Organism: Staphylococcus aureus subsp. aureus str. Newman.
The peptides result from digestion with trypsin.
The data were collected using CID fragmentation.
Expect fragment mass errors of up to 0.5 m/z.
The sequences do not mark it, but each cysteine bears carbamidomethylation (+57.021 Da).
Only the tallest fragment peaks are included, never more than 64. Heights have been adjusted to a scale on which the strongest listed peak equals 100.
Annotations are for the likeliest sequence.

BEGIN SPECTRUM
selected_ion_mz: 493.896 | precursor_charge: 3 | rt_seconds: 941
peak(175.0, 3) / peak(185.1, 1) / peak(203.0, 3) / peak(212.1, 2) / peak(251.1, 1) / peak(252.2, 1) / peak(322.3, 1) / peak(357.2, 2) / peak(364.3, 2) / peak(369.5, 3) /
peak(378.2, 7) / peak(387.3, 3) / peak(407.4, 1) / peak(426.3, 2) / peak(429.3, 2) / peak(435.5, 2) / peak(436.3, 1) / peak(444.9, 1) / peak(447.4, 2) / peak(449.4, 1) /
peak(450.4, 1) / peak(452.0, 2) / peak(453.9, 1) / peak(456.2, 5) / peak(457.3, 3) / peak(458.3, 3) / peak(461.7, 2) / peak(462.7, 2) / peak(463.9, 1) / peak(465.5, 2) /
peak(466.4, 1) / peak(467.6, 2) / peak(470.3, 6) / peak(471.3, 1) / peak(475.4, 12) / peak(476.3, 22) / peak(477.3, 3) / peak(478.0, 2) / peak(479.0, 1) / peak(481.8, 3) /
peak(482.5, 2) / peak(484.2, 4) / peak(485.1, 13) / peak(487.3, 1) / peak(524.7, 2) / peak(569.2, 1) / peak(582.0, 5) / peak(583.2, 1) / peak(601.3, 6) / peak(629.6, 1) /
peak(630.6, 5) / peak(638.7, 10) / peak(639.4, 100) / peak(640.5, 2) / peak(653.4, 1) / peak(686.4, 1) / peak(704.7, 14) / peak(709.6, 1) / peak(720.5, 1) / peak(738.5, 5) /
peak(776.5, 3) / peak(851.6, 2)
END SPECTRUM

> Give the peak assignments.
a2 at 175.0; b2 at 203.0; y8++ at 456.2; y10++ at 582.0; y11++ at 639.4; y12++ at 704.7

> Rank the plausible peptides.
AMDNHPQQTQSSK[+8.0142]
Posterior probability: 99%

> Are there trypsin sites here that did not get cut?
No site was missed.

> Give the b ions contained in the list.
b2.

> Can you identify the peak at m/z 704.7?
For m/z 704.7, the assignment is y12++: the last 12 residues (MDNHPQQTQSSK), charge 2+.

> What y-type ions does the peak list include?
y8, y10, y11 and y12.